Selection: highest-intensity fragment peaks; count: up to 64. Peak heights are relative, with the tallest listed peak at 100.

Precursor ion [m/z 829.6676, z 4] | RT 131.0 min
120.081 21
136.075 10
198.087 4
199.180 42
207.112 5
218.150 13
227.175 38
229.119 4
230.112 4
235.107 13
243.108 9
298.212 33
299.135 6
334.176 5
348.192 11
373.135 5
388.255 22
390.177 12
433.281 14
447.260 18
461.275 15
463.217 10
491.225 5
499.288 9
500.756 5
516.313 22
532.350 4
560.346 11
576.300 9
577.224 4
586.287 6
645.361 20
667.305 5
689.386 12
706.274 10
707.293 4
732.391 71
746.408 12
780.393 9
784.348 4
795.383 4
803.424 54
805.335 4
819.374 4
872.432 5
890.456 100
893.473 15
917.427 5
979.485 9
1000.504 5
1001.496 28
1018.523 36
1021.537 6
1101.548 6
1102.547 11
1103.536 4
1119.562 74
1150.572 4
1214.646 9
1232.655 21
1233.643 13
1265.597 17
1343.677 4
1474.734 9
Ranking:
1. LLAYVEGFQEDLNTTFNQLTQSASEQGLAK - high
Theoretical neutral mass: 3314.6307 Da
Mass error: +3.2 ppm
Share of listed intensity explained: 89%
Bonds covered: 21 of 29
Ion assignments: y9 = 890.46, y11 = 1119.56, y7 = 732.39, y8 = 803.42, a2 = 199.18, b2 = 227.18, y10 = 1018.52, b3 = 298.21, y10-NH3 = 1001.50, y4 = 388.26, y5 = 516.31, imm(F) = 120.08, y12 = 1232.66, y6 = 645.36, internal-LAYV = 447.26, b11 = 1265.60, b4 = 461.28, b8 = 893.47, a4 = 433.28, internal-AY = 235.11, y2 = 218.15, internal-FNQ = 390.18, b7 = 746.41, b6 = 689.39, y11-NH3 = 1102.55, b5 = 560.35, internal-LAY = 348.19, imm(Y) = 136.08, internal-AYVE = 463.22, internal-NQ = 243.11, y5-NH3 = 499.29, y14 = 1474.73, y12-H2O = 1214.65, b9 = 1021.54, y11-H2O = 1101.55, y10-H2O++ = 500.76, internal-AYV = 334.18, internal-AY-CO = 207.11, y10-H2O = 1000.50, internal-TFNQ = 491.23, internal-QED = 373.14, b10 = 1150.57, internal-VE = 229.12, a5 = 532.35, internal-TQ = 230.11, y13-NH3 = 1343.68

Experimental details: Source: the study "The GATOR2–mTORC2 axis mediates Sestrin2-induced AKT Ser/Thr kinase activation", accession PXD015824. The sample analysed here came from Homo sapiens. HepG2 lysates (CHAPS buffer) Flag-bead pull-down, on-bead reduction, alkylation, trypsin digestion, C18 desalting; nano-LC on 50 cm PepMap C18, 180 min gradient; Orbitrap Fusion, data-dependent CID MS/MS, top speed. The peptides result from digestion with trypsin. Instrument used: Orbitrap Fusion. Fragmentation used: HCD.